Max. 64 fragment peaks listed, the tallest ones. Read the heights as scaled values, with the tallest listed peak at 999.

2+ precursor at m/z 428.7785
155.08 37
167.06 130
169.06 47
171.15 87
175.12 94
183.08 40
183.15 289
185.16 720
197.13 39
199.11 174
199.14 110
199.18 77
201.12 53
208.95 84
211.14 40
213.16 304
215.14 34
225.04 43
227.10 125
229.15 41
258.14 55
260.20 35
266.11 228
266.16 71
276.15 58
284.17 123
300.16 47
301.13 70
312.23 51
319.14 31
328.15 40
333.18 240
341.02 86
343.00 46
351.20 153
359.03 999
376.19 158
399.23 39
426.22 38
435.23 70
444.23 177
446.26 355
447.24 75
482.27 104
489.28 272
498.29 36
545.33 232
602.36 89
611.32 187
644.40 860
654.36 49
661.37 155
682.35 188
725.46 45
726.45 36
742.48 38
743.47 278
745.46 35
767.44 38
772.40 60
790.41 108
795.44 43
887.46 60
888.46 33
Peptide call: IVVVLGEK
Chance of being right: 0.99
Could also be: none close
PTMs: none
Elemental formula: C40H73N9O11
Monoisotopic mass: 855.5430 Da
Backbone bonds with an ion: 6 of 7
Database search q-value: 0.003
Protein: YjbQ family protein (aq_1965, O67777)
Position in protein: 127-134
Taxon: Aquifex aeolicus
Observed mass: 855.542 Da
Termini: one end was not made by the enzyme
Order taken from the database: E7-K8
Matched peaks:
a2: 185.16
b2: 213.16
y2-H2O: 258.14
y2: 276.15
internal LGE: 300.16
b3: 312.23
y3: 333.18
internal VLGE: 399.23
y4: 446.26
y5: 545.33
y6: 644.40
y7-H2O: 725.46
y7: 743.47

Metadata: In terms of species, the sample is from Aquifex aeolicus. Conditions of this sample: strain: VF5; material: cells; medium: SME mineral medium with thiosulfate under H2/CO2; time: late exponential phase; extract: total protein extract (5% SDS), S-Trap digestion. Digest: trypsin. The spectra come from Q Exactive, and fragmentation was by HCD.